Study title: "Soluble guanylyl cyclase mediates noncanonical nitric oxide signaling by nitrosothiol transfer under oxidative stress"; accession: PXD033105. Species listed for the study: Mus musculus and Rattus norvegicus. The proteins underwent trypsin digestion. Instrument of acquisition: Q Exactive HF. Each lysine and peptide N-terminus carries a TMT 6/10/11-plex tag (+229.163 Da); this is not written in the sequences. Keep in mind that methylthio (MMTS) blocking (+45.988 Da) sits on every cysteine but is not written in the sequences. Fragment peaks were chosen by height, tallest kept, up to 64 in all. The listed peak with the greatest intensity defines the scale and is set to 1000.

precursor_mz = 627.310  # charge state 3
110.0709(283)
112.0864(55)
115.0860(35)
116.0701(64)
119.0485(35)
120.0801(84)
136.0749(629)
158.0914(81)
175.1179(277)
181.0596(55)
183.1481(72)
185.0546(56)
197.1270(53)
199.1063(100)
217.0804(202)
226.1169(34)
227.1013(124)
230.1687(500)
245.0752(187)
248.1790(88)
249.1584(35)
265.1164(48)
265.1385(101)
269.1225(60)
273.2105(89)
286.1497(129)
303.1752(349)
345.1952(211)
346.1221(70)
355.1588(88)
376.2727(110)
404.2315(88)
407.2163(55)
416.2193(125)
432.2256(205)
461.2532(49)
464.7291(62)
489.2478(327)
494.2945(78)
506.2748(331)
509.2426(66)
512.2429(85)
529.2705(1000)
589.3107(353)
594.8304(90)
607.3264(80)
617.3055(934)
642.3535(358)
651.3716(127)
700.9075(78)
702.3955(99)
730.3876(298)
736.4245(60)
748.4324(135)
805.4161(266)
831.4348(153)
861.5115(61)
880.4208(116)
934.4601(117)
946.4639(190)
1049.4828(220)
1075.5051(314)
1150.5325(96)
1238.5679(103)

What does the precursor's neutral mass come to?
It comes to 1878.908 Da, via (m/z − 1.00728) × 3.

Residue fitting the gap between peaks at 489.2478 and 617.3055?
Here the gap is 128.0577, a match for glutamine (Q) with its residue mass of 128.0586.

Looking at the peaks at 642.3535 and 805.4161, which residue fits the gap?
With a residue mass of 163.0633, tyrosine (Y) matches the gap of 163.0626.

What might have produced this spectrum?
DSGQLTDEYLPEQR
Match probability: 99%

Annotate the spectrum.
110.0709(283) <?>
112.0864(55) <Imm-R-NH3>
115.0860(35) <?>
116.0701(64) <?>
119.0485(35) <?>
120.0801(84) <?>
136.0749(629) <Imm-Y>
158.0914(81) <y1-NH3+>
175.1179(277) <y1+>
181.0596(55) <?>
183.1481(72) <?>
185.0546(56) <?>
197.1270(53) <?>
199.1063(100) <internal PE-CO>
217.0804(202) <internal TD>
226.1169(34) <?>
227.1013(124) <internal PE>
230.1687(500) <whole tag>
245.0752(187) <internal DE>
248.1790(88) <?>
249.1584(35) <?>
265.1164(48) <?>
265.1385(101) <y4++>
269.1225(60) <?>
273.2105(89) <?>
286.1497(129) <y2-NH3+>
303.1752(349) <y2+>
345.1952(211) <b1+>
346.1221(70) <internal TDE>
355.1588(88) <internal PEQ>
376.2727(110) <?>
404.2315(88) <a2+>
407.2163(55) <?>
416.2193(125) <?>
432.2256(205) <b2+>
461.2532(49) <a3+>
464.7291(62) <?>
489.2478(327) <b3+>
494.2945(78) <?>
506.2748(331) <?>
509.2426(66) <?>
512.2429(85) <y4-NH3+>
529.2705(1000) <y4+>
589.3107(353) <a4+>
594.8304(90) <?>
607.3264(80) <?>
617.3055(934) <b4+>
642.3535(358) <y5+>
651.3716(127) <?>
700.9075(78) <?>
702.3955(99) <a5+>
730.3876(298) <b5+>
736.4245(60) <?>
748.4324(135) <?>
805.4161(266) <y6+>
831.4348(153) <b6+>
861.5115(61) <?>
880.4208(116) <?>
934.4601(117) <y7+>
946.4639(190) <b7+>
1049.4828(220) <y8+>
1075.5051(314) <b8+>
1150.5325(96) <y9+>
1238.5679(103) <b9+>

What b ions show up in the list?
b1, b2, b3, b4, b5, b6, b7, b8 and b9.

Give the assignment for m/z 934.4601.
That's y7+ at m/z 934.4601, in other words the last 7 residues (EYLPEQR), charge 1+.

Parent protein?
Nidogen-2 (Nid2, B5DFC9, Rattus norvegicus), residues 1365 to 1378.

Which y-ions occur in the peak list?
y1, y2, y4, y5, y6, y7, y8 and y9.